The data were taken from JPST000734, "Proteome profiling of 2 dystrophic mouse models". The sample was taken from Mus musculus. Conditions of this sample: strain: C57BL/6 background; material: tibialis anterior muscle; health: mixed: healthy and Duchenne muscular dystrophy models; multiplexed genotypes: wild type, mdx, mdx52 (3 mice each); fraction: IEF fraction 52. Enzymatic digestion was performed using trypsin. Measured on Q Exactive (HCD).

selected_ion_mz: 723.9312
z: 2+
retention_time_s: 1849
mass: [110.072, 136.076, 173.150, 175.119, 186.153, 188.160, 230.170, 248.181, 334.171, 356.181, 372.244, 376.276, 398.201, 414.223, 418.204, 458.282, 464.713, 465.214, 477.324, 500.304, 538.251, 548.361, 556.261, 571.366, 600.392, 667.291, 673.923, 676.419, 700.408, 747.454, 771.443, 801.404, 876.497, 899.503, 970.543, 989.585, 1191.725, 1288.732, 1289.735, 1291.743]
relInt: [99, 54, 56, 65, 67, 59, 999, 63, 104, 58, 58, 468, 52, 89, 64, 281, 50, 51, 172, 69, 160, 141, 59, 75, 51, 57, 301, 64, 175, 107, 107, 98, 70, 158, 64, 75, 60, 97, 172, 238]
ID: [TMT6plex]-K[Succinyl]LEAQATK[TMT6plex]
ID confidence: very likely, 90%
Other contenders: none
Share of listed intensity explained: 56% | Backbone bonds with an ion: 7 of 7 | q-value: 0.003 | Residues the ladder does not order: none
Annotation: cleaved tag (230.170) | y1 (376.276) | b1 (458.282) | y2 (477.324) | y3 (548.361) | b2 (571.366) | y4 (676.419) | b3 (700.408) | y5 (747.454) | b4 (771.443) | y6 (876.497) | b5 (899.503) | b6 (970.543) | y7 (989.585)